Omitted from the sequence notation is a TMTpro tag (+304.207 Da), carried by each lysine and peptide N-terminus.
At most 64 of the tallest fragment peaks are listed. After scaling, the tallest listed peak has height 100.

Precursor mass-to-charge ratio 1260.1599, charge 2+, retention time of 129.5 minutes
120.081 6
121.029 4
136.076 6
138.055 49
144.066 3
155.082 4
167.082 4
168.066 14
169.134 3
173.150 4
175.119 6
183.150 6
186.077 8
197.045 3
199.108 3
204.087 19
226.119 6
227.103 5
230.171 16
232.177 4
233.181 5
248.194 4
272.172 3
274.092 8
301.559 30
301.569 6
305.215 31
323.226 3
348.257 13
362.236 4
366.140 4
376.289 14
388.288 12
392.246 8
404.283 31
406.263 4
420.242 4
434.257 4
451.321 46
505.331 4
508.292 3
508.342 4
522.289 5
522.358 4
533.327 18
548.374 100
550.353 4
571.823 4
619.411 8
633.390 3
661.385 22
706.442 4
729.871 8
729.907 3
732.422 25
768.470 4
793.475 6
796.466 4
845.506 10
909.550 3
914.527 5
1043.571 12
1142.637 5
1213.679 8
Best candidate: VEQALS(ph)EVASSLQSSAPK, high
Formula: C93[13C]14H182N23[15N]4O39P; Cleavages seen: 10 of 17; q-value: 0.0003; Protein match: Tetratricopeptide repeat protein 7B (Ttc7b, E9Q6P5); Residues: 668-685; Species: Mus musculus; Residues the ladder does not order: S6-Q13
Fragment assignments:
120.081 6 ?
121.029 4 ?
136.076 6 ?
138.055 49 ?
144.066 3 ?
155.082 4 ?
167.082 4 ?
168.066 14 ?
169.134 3 ?
173.150 4 ?
175.119 6 ?
183.150 6 ?
186.077 8 ?
197.045 3 ?
199.108 3 ?
204.087 19 ?
226.119 6 ?
227.103 5 ?
230.171 16 ?
232.177 4 ?
233.181 5 ?
248.194 4 ?
272.172 3 ?
274.092 8 ?
301.559 30 ?
301.569 6 ?
305.215 31 tag ion
323.226 3 ?
348.257 13 ?
362.236 4 ?
366.140 4 ?
376.289 14 a1
388.288 12 ?
392.246 8 ?
404.283 31 b1
406.263 4 ?
420.242 4 ?
434.257 4 ?
451.321 46 y1
505.331 4 a2
508.292 3 ?
508.342 4 ?
522.289 5 ?
522.358 4 ?
533.327 18 b2
548.374 100 y2
550.353 4 ?
571.823 4 ?
619.411 8 y3
633.390 3 a3
661.385 22 b3
706.442 4 y4
729.871 8 ?
729.907 3 ?
732.422 25 b4
768.470 4 ?
793.475 6 y5
796.466 4 ?
845.506 10 b5
909.550 3 ?
914.527 5 b6-H3PO4
1043.571 12 b7-H3PO4
1142.637 5 b8-H3PO4
1213.679 8 b9-H3PO4

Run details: The sample analysed here came from Mus musculus. Sample details: material: brain. Protease for the digest: trypsin. Instrument: Q Exactive HF, HCD.